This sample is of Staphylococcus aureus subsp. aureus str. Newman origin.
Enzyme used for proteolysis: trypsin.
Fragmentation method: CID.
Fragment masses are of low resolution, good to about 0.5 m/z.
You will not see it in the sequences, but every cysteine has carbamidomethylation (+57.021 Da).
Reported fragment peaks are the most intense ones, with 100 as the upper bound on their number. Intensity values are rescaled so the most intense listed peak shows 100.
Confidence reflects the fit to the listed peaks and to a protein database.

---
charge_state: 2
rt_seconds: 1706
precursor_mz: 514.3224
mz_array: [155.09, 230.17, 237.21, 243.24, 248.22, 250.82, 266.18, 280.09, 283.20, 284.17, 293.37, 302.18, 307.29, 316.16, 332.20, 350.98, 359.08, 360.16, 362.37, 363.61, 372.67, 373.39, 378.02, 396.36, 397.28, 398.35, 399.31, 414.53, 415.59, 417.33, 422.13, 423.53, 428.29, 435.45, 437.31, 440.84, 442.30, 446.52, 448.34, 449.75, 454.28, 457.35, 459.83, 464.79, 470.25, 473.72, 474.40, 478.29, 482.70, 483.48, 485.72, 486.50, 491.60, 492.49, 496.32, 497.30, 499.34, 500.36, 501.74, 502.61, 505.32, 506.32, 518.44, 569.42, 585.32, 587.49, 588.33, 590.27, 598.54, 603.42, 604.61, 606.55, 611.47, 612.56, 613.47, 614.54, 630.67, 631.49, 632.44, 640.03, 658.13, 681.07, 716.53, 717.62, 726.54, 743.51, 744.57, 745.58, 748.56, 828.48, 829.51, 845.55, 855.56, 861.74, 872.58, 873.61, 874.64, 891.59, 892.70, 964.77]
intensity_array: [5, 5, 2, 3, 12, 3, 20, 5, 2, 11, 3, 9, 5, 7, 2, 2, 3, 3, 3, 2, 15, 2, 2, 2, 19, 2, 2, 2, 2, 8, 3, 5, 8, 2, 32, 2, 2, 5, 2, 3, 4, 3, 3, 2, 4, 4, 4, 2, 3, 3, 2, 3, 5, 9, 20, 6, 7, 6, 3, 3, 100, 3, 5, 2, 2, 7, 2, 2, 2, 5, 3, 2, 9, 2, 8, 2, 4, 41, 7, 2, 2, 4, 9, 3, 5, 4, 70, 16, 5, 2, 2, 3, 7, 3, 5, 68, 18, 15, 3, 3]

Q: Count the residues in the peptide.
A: Residues: 8.

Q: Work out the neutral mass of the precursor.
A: With 1.00728 as the proton mass, (m/z − 1.00728) × 2 = 1026.630 Da.

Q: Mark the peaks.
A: precursor-H2O(2+) at 505.32, b(6) at 744.57, b(7) at 873.61, b(5) at 631.49, b(7)(2+) at 437.31, y(2)-H2O at 266.18, y(3) at 397.28, b(7) iso1 at 874.64, b(6) iso1 at 745.58, y(2) at 284.17, y(5) at 611.47, a(6) at 716.53, y(4)-H2O at 492.49, b(3) at 417.33, b(5)-H2O at 613.47, b(7)-H2O at 855.56, b(5) iso1 at 632.44, y(6) at 748.56, b(6)-H2O at 726.54, b(4) at 518.44, y(3) iso1 at 398.35, y(5) iso1 at 612.56, b(5)-H2O iso1 at 614.54

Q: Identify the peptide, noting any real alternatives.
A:
- R(+10)LHTILEK(+8) - confident, 99%

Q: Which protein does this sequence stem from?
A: ATP-dependent protease ATPase subunit HslU (hslU, A6QGF4), residues 418 to 425.